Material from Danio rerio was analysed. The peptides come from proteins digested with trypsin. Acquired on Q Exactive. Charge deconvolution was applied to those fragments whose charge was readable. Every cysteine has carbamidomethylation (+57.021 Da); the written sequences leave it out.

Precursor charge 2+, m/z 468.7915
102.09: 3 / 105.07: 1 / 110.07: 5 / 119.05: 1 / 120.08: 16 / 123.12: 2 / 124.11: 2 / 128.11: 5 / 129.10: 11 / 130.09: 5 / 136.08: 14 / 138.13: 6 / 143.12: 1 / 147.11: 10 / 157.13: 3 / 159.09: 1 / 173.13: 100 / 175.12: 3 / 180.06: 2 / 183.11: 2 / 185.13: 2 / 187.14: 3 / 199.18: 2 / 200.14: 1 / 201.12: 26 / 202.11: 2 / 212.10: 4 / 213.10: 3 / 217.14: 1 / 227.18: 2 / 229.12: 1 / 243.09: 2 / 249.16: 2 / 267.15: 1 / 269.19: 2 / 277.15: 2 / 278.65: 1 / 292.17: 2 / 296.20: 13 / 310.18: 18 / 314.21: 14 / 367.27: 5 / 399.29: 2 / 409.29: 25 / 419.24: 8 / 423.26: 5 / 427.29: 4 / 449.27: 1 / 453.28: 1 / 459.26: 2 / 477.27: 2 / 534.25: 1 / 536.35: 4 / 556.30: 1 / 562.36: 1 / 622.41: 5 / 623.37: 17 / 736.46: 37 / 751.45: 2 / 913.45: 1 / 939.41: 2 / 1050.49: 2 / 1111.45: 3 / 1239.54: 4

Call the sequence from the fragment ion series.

The precursor at m/z 468.7915 with charge 2+ has a neutral mass of 935.568 Da.

y fragments, read from the C-terminus, starting with one water and one proton (19.018):
y1 147.11: +128.09 = K
y2 310.18: +163.07 = Y
y3 423.26: +113.08 = L/I
y4 536.35: +113.09 = L/I
y5 623.37: +87.02 = S
y6 736.46: +113.09 = L/I
Gap between the last y ion and the whole peptide (MH+): 200.12 = possibly L/I + S, or T + V (order not shown)

The b series is read from the N-terminus and starts from a proton (1.007):
b2 201.12: +200.11 = possibly L/I + S, or T + V (order not shown)
b3 314.21: +113.09 = L/I

What the steps support is <200.11>LSLLYK; they leave the rest open. Read L as L or I.

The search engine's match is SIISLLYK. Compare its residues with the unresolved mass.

SI accounts for the 200.11 gap (calc. 200.116).
The whole peptide comes to 935.569 Da, against 935.568 measured.

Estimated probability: 98%
Peak identities: 147.11: y1; 310.18: y2; 423.26: y3; 536.35: y4; 623.37: y5; 736.46: y6; 201.12: b2; 314.21: b3; 129.10: y1-H2O; 130.09: y1-NH3; 292.17: y2-H2O; 183.11: b2-H2O; 296.20: b3-H2O; 173.13: a2; 199.18: int II-CO; 227.18: int II; 249.16: int LY-CO; 277.15: int LY; 427.29: int IISL; 477.27: int SLLY; 136.08: imm(Y)